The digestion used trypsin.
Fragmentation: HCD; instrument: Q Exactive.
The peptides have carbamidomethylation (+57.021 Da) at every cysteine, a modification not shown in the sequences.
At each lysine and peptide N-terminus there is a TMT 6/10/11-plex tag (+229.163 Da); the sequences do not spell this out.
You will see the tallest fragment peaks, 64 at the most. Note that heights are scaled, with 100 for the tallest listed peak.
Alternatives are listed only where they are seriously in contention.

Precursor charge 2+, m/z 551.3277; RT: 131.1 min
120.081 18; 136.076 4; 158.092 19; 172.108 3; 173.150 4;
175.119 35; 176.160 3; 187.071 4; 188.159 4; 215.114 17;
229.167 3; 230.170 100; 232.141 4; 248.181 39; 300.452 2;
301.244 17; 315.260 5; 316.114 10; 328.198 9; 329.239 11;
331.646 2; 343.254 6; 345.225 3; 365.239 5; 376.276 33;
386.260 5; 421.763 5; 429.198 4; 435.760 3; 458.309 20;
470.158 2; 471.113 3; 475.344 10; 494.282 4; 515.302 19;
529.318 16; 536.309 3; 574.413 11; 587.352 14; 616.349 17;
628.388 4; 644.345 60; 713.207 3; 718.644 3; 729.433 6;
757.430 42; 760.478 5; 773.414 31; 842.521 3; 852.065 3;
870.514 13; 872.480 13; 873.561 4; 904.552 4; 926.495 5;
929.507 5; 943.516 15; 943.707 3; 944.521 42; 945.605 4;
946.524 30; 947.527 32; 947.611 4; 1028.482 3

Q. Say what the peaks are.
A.
175.119 → y1
232.141 → y2
345.225 → y3
458.309 → y4
587.352 → y5
773.414 → y7
329.239 → b1
386.260 → b2
515.302 → b3
644.345 → b4
757.430 → b5
870.514 → b6
158.092 → y1-NH3
215.114 → y2-NH3
328.198 → y3-NH3
301.244 → a1
616.349 → a4
729.433 → a5
842.521 → a6
316.114 → internal-GEE
429.198 → internal-GEEL
230.170 → tag ion

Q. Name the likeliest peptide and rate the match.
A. VGEELLGR
Assignment confidence: confident

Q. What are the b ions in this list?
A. b1, b2, b3, b4, b5 and b6.

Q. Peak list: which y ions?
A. y1, y2, y3, y4, y5 and y7.

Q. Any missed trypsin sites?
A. No.

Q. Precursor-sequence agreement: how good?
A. With a calculated m/z of 551.3269, the error comes to +1.4 ppm.